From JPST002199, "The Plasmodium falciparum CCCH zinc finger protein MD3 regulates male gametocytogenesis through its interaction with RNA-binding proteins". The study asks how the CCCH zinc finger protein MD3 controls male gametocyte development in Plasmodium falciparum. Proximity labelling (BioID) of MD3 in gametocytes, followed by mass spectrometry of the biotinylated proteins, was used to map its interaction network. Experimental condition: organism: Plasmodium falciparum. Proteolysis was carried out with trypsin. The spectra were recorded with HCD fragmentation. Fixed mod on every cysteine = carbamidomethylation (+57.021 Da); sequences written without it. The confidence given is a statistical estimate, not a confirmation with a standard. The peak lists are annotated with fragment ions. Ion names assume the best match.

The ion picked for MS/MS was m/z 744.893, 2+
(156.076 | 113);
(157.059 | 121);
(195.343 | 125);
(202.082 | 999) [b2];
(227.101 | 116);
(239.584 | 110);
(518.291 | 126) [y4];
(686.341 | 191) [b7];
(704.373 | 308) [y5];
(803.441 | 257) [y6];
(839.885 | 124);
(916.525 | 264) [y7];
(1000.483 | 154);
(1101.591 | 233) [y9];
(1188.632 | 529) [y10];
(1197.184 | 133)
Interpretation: SNVSNALVWELTR (99%)
Modifications: none
Monoisotopic mass: 1487.7732 Da
Share of listed intensity explained: 74%
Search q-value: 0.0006
Order taken from the database: S1-N2, N5-A6, E10-R13